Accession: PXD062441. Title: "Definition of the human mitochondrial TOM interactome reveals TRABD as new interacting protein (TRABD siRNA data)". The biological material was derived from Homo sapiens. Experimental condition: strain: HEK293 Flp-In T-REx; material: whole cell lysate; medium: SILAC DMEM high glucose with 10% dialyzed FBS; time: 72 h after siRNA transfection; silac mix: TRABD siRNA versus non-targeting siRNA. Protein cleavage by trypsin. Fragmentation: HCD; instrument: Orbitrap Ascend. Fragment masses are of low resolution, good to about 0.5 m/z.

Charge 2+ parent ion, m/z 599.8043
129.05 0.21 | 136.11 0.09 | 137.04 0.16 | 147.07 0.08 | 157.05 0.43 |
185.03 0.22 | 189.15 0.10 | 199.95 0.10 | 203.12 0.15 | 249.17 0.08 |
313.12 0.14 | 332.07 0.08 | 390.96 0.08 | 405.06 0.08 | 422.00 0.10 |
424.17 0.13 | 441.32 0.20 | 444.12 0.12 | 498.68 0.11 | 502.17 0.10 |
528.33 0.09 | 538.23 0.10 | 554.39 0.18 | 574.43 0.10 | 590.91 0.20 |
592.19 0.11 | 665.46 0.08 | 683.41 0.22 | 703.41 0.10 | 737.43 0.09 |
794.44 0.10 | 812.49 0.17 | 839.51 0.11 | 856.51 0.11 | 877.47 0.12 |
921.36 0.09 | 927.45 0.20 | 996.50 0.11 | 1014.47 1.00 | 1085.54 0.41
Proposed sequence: IASDEEIQGTK[Label:13C(6)15N(2)] (almost certain)
Monoisotopic mass: 1197.5968 Da
Precursor mass error: -2.3 ppm
Explained intensity: 60%
Bonds covered: 8 of 10
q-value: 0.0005
Protein's organism: Homo sapiens
Precursor neutral mass: 1197.594 Da
Marked peaks:
- 137.04: y1-H2O
- 157.05: a2
- 185.03: b2
- 313.12: y3
- 424.17: y4-NH3
- 441.32: y4
- 554.39: y5
- 590.91: prec-H2O++
- 683.41: y6
- 794.44: y7-H2O
- 812.49: y7
- 927.45: y8
- 996.50: y9-H2O
- 1014.47: y9
- 1085.54: y10